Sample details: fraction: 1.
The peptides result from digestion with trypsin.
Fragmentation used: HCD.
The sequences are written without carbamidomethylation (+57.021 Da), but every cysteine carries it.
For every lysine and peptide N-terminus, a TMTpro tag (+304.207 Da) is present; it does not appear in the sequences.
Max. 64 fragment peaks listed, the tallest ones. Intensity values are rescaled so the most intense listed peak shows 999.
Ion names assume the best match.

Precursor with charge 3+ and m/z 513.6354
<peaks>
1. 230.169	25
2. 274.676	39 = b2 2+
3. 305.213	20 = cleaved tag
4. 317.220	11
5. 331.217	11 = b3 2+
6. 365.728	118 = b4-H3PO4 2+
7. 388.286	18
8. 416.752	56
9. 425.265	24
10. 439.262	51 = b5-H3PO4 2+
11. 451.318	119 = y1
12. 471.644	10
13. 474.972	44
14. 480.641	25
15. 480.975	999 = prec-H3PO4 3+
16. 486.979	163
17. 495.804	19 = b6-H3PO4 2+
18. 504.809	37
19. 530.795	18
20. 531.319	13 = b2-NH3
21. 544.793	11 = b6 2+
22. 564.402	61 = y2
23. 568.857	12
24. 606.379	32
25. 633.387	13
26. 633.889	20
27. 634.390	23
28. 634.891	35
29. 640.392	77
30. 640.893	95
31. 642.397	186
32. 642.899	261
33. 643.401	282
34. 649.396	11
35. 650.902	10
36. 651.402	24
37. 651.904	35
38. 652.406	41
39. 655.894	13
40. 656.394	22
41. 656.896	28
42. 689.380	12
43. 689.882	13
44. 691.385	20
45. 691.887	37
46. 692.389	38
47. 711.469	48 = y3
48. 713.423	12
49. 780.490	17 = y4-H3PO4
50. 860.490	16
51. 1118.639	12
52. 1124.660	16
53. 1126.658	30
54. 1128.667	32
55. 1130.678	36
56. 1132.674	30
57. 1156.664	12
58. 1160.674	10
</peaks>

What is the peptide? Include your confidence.
SRLS(+79.97)FLK
Confidence in the match: confident
Could also be: none

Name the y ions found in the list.
y1, y2 and y3.

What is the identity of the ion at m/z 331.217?
That's b3 2+ at m/z 331.217, in other words the first 3 residues (SRL), charge 2+.

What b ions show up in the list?
b2, b3 and b6.